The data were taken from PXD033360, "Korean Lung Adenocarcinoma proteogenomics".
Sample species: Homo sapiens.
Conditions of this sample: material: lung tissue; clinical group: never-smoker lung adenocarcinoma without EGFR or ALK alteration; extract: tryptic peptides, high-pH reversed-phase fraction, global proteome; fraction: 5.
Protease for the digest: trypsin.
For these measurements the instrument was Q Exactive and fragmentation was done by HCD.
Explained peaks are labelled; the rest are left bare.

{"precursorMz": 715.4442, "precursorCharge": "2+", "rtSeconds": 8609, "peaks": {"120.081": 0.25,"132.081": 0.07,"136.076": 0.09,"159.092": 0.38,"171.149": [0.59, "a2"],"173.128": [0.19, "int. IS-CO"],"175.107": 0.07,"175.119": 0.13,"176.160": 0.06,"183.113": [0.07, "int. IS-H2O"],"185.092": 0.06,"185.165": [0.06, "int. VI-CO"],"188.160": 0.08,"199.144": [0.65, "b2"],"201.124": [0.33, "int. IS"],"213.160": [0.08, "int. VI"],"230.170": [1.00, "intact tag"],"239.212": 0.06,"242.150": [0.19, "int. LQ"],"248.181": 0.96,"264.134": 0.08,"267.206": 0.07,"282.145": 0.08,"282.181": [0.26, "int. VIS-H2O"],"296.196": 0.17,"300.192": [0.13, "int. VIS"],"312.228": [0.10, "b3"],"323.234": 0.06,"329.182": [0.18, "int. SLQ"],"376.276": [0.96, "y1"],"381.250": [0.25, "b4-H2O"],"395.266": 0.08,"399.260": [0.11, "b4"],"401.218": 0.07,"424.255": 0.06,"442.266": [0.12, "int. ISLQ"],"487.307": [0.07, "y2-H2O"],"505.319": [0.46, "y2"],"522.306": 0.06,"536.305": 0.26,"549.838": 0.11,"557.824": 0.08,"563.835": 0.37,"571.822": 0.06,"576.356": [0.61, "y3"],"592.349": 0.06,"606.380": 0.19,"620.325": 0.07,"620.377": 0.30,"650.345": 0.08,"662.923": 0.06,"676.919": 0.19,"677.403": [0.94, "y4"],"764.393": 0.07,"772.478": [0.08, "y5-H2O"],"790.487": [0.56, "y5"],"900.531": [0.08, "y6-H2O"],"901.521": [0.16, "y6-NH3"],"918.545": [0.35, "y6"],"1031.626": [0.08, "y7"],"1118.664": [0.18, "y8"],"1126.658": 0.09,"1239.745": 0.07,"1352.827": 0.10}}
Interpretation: VVISLQLTAEK[TMT6plex], 99%
Modified residues: a TMT 6/10/11-plex tag on K11; Molecular formula: C62[13C]4H117N14[15N]O19; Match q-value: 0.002; Organism: Homo sapiens; Residues the ladder does not order: none